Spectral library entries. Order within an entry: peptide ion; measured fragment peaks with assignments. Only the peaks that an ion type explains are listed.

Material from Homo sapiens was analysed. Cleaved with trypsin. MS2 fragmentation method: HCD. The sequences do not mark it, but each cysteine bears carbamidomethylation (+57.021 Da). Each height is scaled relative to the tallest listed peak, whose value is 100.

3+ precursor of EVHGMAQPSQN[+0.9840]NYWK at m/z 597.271
- 110.072 (16) (imm H)
- 129.102 (7) (y1-18)
- 130.086 (11) (y1-17)
- 136.076 (7) (imm Y)
- 147.113 (20) (y1)
- 157.097 (17) (int(PS-28))
- 159.092 (24) (imm W)
- 185.092 (14) (int(PS))
- 195.088 (8) (int(HG))
- 200.103 (7) (int(AQ))
- 201.124 (8) (a2)
- 230.078 (6) (int(N[+0.9840]N))
- 304.136 (7) (b6-18^2)
- 326.128 (8) (int(HGM))
- 333.192 (32) (y2)
- 348.166 (18) (b3-18)
- 366.177 (32) (b3)
- 377.170 (6) (b7^2)
- 393.141 (10) (int(N[+0.9840]NY))
- 397.164 (12) (int(HGMA))
- 405.188 (23) (b4-18)
- 423.199 (24) (b4)
- 428.179 (11) (int(PSQN[+0.9840]))
- 496.254 (14) (y3)
- 510.235 (6) (y8-18^2)
- 510.727 (10) (y8-17^2)
- 519.238 (74) (y8^2)
- 526.245 (11) (a5)
- 536.228 (42) (b5-18)
- 554.239 (38) (b5)
- 607.266 (37) (b6-18)
- 610.298 (24) (y4)
- 625.277 (80) (b6)
- 705.286 (10) (int(PSQN[+0.9840]NY))
- 708.300 (6) (y5-17)
- 725.328 (44) (y5)
- 735.324 (22) (b7-18)
- 753.335 (77) (b7)
- 836.357 (28) (y6-17)
- 853.383 (48) (y6)
- 922.403 (7) (y7-18)
- 923.392 (10) (y7-17)
- 940.416 (57) (y7)
- 1019.460 (20) (y8-18)
- 1037.468 (100) (y8)
Reliability: 0.95
Next best: EVHGMAQPSQNN[+0.9840]YWK [0.05]